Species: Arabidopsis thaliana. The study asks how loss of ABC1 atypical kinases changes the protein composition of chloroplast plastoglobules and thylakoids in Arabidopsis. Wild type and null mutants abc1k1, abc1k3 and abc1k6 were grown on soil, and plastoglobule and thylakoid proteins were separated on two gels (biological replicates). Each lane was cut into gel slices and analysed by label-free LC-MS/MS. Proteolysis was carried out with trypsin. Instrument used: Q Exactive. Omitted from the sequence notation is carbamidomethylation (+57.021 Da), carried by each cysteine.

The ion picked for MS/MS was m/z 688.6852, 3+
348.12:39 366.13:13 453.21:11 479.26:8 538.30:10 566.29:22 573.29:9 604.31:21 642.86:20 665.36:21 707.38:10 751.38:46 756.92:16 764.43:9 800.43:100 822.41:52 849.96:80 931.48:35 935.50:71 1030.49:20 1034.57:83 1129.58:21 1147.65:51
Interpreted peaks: y(14)^2+ 800.43, y(9) 1034.57, y(15)^2+ 849.96, y(8) 935.50, y(7) 822.41, y(10) 1147.65, y(6) 751.38, b(3)-18 348.12, y(5) 604.31, y(11)^2+ 642.86, b(9) 1030.49, y(13)^2+ 756.92, b(3) 366.13, int. SVEH 453.21, y(12)^2+ 707.38
Suggested sequence: DSYVSVEHLVLAFADDKR
How sure: 99%
Also possible: nothing close
Mods: none
Monoisotopic mass: 2063.0324 Da
Explained intensity: 82%
Backbone bonds with an ion: 11 of 17
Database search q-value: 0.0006
Precursor neutral mass: 2063.034 Da
Residues whose order the peaks leave open: D1-Y3, A14-R18